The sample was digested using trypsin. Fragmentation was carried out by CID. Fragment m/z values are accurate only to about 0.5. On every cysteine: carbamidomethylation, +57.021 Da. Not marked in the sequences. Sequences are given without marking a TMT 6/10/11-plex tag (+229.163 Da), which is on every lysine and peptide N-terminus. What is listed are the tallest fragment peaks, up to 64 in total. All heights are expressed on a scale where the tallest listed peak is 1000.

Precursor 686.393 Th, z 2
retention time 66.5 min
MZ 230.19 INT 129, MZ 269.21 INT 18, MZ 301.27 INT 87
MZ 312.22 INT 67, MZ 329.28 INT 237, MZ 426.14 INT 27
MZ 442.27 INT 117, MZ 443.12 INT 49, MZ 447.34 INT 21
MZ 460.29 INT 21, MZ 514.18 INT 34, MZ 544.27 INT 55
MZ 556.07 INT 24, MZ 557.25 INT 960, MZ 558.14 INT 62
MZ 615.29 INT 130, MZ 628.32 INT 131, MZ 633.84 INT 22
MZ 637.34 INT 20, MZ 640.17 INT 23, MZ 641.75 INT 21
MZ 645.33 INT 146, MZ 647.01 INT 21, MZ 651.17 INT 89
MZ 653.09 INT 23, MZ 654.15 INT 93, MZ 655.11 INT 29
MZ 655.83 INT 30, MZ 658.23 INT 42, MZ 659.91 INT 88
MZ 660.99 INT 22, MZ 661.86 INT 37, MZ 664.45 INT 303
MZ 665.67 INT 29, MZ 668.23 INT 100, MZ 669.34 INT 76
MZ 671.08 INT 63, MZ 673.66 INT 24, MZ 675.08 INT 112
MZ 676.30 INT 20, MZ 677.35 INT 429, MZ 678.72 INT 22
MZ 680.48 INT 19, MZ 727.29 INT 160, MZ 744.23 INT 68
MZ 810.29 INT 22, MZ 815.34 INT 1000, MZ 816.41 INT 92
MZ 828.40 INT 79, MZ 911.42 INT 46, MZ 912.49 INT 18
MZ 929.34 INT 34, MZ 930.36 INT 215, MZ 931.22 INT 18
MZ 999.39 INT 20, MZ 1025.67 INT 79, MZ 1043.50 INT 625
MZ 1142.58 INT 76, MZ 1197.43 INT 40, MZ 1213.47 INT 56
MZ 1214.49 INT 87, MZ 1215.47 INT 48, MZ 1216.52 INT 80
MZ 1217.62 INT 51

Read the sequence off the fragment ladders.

The neutral mass calculated from the precursor m/z 686.393 and charge 2+ is 1370.771 Da.

y series, read from the C-terminus, starting from water plus a proton (19.018):
y 443.12: +424.10 = an unresolved gap
y 544.27: +101.15 = T
y 645.33: +101.06 = T
y 815.34: +170.01 = tentatively A + V, or G + L/I, order unknown
y 930.36: +115.02 = D
y 1043.50: +113.14 = L/I
From the end of the y ladder to the whole peptide (MH+): 328.28 = V with the terminal +229.16

Reading the b ions from the N-terminus, with a proton (1.007) as the start:
b2 442.27: +441.26 = tentatively D + P, or L/I + V, after taking off the terminal +229.16, order unknown
b3 557.25: +114.98 = D
b4 628.32: +71.07 = A
b6 828.40: +200.08 = tentatively A + E, or L/I + S, or T + V, order unknown
b7 929.34: +100.94 = T
Mass difference, last b ion to MH+ minus H2O: 424.43 = an unresolved gap

Joining the ladders at b 628.32 and y 645.33: 99.14 = V

These singly charged ions give only part of the sequence: VLDAVTT{424.10}. L is written for L/I.

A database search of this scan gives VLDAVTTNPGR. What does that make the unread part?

424.10 = NPGR (calculated 424.218)
Calculated mass 1370.772 Da; observed 1370.771 Da.

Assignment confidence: almost certain
What each peak is: y(4) 443.12; y(5) +T 544.27; y(6) +T 645.33; y(8) +AV 815.34; y(9) +D 930.36; y(10) +L 1043.50; b(2) +VL 442.27; b(3) +D 557.25; b(4) +A 628.32; b(6) +VT 828.40; b(7) +T 929.34; y(4)-NH3 426.14; b(7)-H2O 911.42; a(1) 301.27; b(1) or y(3) 329.28; b(5) or y(7)-NH3 727.29; precursor-H2O++ 677.35; b(3) iso1 558.14; y(8) iso1 816.41; y(9) iso1 931.22